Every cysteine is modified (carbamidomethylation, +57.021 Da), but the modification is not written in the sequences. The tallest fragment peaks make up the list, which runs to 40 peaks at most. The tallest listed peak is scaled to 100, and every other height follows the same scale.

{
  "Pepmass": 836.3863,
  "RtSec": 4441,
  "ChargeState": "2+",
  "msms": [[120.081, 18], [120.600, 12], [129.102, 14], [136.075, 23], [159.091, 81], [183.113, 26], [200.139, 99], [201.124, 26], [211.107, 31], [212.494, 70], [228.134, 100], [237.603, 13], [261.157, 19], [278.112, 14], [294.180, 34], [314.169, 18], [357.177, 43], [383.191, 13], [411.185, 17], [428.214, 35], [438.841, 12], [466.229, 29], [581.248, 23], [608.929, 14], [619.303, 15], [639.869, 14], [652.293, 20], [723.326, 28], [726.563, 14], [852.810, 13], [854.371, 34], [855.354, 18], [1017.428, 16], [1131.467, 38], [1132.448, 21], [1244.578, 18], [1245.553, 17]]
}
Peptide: NLEAINYMAADGDFK
ID confidence: 99%
Could also be: nothing close
Molecular formula: C73H110N18O25S
Intensity explained: 62%
Bonds covered: 11 of 14
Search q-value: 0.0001
Protein: Galectin-1 (LGALS1, P09382)
Species: Homo sapiens
Measured neutral mass: 1670.758 Da
Termini: one end was not made by the enzyme
Assignments: 228.134 -> b2 | 200.139 -> a2 | 357.177 -> b3 | 1131.467 -> y10 | 428.214 -> b4 | 854.371 -> y8 | 294.180 -> y2 | 211.107 -> b2-17 | 466.229 -> y4 | 723.326 -> y7 | 581.248 -> y5 | 136.075 -> imm Y | 652.293 -> y6 | 314.169 -> int. LEA | 120.081 -> imm F | 1245.553 -> b12-18 | 411.185 -> b4-17 | 1017.428 -> y9 | 129.102 -> y1-18 | 278.112 -> int. NY

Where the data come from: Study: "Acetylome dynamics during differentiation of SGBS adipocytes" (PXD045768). Sample origin: Homo sapiens. Digestion was done with trypsin. The spectra were recorded on Q Exactive HF.